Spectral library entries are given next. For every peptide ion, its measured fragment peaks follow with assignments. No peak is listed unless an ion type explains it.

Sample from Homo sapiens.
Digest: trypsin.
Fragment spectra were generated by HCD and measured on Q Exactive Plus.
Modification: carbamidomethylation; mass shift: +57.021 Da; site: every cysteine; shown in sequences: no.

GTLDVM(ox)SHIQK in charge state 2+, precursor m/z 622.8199
101.071 0.25 immonium Q | 110.072 0.91 immonium H | 129.103 1.00 y1-H2O | 130.086 0.47 y1-NH3 | 147.113 0.67 y1 | 159.076 0.23 b2
244.166 0.10 a3 | 254.150 0.15 b3-H2O | 257.162 0.12 y2-H2O | 258.145 0.20 y2-NH3 | 387.188 0.12 b4 | 525.316 0.15 y4
695.379 0.12 y6-CH4SO | 759.379 0.15 y6 | 858.445 0.11 y7 | 909.477 0.12 y8-CH4SO | 973.474 0.15 y8
Match confidence: 99%

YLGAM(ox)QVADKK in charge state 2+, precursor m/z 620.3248
101.071 0.04 immonium Q | 129.066 0.03 internal GA | 129.102 0.27 y1-H2O | 130.086 0.10 y1-NH3 | 136.076 0.90 immonium Y | 147.113 0.16 y1
171.113 0.03 internal LG | 244.128 0.03 internal DK | 249.160 1.00 a2 | 257.198 0.04 y2-H2O | 275.208 0.29 y2 | 276.101 0.08 internal M(ox)Q
277.155 0.18 b2 | 315.167 0.02 internal ADK | 334.176 0.15 b3 | 347.138 0.02 internal AM(ox)Q | 390.236 0.07 y3 | 404.164 0.03 internal GAM(ox)Q
418.223 0.03 y7++ | 450.251 0.08 y9-CH4SO++ | 453.740 0.03 y8++ | 461.273 0.15 y4 | 482.251 0.18 y9++ | 506.793 0.05 y10-CH4SO++
538.792 0.13 y10++ | 560.343 0.11 y5 | 616.310 0.02 b6-CH4SO | 670.386 0.03 y6-H2O | 671.374 0.05 y6-NH3 | 688.401 0.07 y6
771.432 0.09 y7-CH4SO | 835.428 0.10 y7 | 899.496 0.46 y9-CH4SO | 906.466 0.02 y8 | 945.479 0.04 y9-H2O | 963.492 0.44 y9
1076.580 0.02 y10
Match confidence: 99%

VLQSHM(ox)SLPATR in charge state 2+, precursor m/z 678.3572
101.071 0.55 immonium Q | 110.072 0.54 immonium H | 175.119 0.62 y1 | 185.164 0.67 a2 | 213.160 0.32 b2 | 276.164 0.16 y2
341.218 0.31 b3 | 427.226 0.20 y4-NH3 | 444.258 1.00 y4 | 532.271 0.21 b10-NH3++ | 547.300 0.20 b5-H2O | 557.345 0.27 y5
563.776 0.27 y10-NH3++ | 644.371 0.71 y6 | 646.362 0.75 p-CH4SO++ | 791.403 0.31 y7 | 864.466 0.43 y8-CH4SO | 951.494 0.65 y9-CH4SO
1015.496 0.31 y9 | 1079.555 0.42 y10-CH4SO | 1080.545 0.30 b10
Match confidence: 99%

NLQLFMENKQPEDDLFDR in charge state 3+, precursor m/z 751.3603
101.071 0.29 immonium Q | 120.081 0.24 immonium F | 175.119 0.33 y1 | 199.109 0.06 internal PE-CO | 200.139 0.62 a2 | 214.154 0.08 internal LQ-CO
226.119 0.09 internal QP | 227.102 0.04 internal PE | 228.134 0.20 b2 | 233.165 0.05 internal LF-CO | 242.150 0.14 internal LQ | 243.147 0.08 internal NK
251.122 0.05 internal FM-CO | 261.091 0.05 internal ME | 261.159 0.06 internal LF | 279.116 0.04 internal FM | 290.146 0.05 y2 | 339.166 0.09 b3-NH3
354.177 0.05 internal ENK-H2O | 356.194 0.33 b3 | 371.203 0.06 internal NKQ | 372.190 0.10 internal ENK | 375.132 0.05 internal MEN | 389.219 0.06 internal QLF
437.216 0.06 y3 | 469.280 0.07 b4 | 503.727 0.07 y8++ | 550.300 0.24 y4 | 665.325 0.20 y5 | 780.349 0.16 y6
892.411 0.09 y14++ | 909.393 0.08 y7 | 1004.458 0.06 y16-NH3++ | 1006.448 1.00 y8 | 1116.491 0.06 y9-H2O | 1117.483 0.14 y9-NH3
1134.501 0.11 y9 | 1262.603 0.04 y10
Match confidence: 99%

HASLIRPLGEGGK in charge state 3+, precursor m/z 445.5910
102.055 0.04 immonium E | 110.072 1.00 immonium H | 129.102 0.39 y1-H2O | 130.087 0.22 y1-NH3 | 147.113 0.22 y1 | 173.129 0.07 internal SL-CO
181.109 0.21 a2 | 183.113 0.08 internal SL-H2O | 186.124 0.04 y2-H2O | 201.124 0.09 internal SL | 204.135 0.08 y2 | 209.103 0.40 b2
261.156 0.16 y3 | 339.706 0.04 b6++ | 409.219 0.03 b4 | 447.215 0.05 y5 | 470.311 0.03 internal SLIR | 473.285 0.04 b9++
520.317 0.05 y10++ | 537.808 0.06 b10++ | 563.832 0.16 y11++ | 566.318 0.03 b11++ | 594.830 0.05 b12++ | 599.352 0.18 y12++
657.358 0.10 y7 | 813.454 0.03 y8 | 926.540 0.04 y9
Match confidence: 99%